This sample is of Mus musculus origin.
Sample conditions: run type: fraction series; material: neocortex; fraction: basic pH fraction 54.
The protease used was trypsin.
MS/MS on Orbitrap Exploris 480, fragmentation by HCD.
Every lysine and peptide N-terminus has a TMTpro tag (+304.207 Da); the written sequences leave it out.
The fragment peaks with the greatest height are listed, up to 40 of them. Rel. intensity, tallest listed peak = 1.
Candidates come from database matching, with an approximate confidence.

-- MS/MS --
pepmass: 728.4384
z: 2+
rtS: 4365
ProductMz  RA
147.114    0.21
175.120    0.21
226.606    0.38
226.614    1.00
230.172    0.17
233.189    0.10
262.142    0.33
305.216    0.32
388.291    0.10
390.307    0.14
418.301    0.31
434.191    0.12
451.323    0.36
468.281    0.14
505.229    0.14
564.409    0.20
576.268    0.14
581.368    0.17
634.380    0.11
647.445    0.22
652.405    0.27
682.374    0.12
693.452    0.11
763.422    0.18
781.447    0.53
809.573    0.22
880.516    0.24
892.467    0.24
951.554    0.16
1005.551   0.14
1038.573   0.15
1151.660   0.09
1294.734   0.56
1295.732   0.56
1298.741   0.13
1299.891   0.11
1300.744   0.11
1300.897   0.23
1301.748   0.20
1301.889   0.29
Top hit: ISEEEIK
Probability correct: 0.65
Other possibilities: LSEEELK (0.30)
Labelled peaks (first sequence): cleaved tag 305.216 | a1 390.307 | b1 418.301 | y1 451.323 | y2 564.409 | b3 634.380 | y3 693.452 | b4 763.422 | b5 892.467 | b6 1005.551 | y6 1038.573